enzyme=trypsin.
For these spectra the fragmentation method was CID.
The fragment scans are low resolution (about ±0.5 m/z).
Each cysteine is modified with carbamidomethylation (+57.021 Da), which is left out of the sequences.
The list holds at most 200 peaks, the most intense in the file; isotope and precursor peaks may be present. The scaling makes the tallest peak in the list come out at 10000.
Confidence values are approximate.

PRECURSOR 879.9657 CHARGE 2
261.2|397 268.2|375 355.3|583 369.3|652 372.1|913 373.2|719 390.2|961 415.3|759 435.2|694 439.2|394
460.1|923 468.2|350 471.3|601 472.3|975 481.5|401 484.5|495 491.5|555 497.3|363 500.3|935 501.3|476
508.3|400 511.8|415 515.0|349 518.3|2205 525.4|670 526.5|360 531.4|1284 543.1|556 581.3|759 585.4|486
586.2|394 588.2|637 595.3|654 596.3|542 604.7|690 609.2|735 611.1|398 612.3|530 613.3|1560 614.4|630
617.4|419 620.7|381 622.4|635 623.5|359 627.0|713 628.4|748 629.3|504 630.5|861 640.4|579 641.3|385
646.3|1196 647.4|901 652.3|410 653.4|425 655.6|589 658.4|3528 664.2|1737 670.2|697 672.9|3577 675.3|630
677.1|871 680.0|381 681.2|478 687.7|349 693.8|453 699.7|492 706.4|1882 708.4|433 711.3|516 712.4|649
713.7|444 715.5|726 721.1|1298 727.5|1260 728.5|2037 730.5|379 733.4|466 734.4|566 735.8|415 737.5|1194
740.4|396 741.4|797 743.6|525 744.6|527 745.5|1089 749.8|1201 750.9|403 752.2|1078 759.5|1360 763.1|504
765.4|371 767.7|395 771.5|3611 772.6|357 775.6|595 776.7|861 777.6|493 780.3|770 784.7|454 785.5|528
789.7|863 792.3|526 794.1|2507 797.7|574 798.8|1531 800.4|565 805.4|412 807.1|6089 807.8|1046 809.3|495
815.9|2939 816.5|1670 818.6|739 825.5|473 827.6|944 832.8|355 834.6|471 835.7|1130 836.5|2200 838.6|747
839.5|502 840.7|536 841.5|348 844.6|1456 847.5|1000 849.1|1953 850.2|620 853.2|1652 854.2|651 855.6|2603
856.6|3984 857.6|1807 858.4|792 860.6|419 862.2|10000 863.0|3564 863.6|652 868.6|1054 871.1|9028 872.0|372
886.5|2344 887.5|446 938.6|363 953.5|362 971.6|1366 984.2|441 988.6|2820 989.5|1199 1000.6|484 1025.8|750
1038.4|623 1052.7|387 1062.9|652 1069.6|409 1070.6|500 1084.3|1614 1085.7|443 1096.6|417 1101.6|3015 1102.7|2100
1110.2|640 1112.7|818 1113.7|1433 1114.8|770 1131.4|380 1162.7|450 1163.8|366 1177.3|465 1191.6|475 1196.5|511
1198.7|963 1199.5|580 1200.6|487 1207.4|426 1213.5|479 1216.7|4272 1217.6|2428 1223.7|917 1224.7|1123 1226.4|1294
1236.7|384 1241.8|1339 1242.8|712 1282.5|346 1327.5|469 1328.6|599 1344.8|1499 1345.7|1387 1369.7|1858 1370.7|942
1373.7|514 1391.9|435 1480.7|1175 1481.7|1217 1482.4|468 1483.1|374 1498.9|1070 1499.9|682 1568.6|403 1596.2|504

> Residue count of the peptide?
15 residues in total.

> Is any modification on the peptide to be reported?
Nope.

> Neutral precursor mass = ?
With 1.00728 as the proton mass, (m/z − 1.00728) × 2 = 1757.917 Da.

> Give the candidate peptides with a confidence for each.
ATLEKDIDNLQKENK
How sure: very high, 99%

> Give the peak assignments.
y2 261.2
y3 390.2
y4 518.3
y5 646.3
y6 759.5
y8 988.6
y9 1101.6
y10 1216.7
y11 1344.8
y11++ 672.9
y12++ 737.5
y13++ 794.1
y14++ 844.6
b4 415.3
b6 658.4
b7 771.5
b8 886.5
b9 1000.6
b10 1113.7
b11 1241.8
b12 1369.7
b13 1498.9
b14++ 807.1
y4-H2O 500.3
y5-H2O 628.4
y8-NH3 971.6
y10-H2O 1198.7
b3-H2O 268.2
b5-H2O 525.4
b6-H2O 640.4
b8-H2O 868.6
b10-NH3 1096.6
b11-H2O 1223.7
b11-NH3 1224.7
b13-H2O 1480.7
b13-NH3 1481.7
precursor-H2O++ 871.1
b7 M+1 772.6
b8 M+1 887.5
y8 M+1 989.5
y9 M+1 1102.7
b10 M+1 1114.8
y10 M+1 1217.6
b11 M+1 1242.8
y11 M+1 1345.7
b12 M+1 1370.7
b13 M+1 1499.9

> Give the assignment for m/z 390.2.
m/z 390.2, ion y3, the last 3 residues (ENK), charge 1+.

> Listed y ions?
y2, y3, y4, y5, y6, y8, y9, y10, y11, y12, y13 and y14.

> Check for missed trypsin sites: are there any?
Yes, 2; the enzyme did not cut after K5 and K12.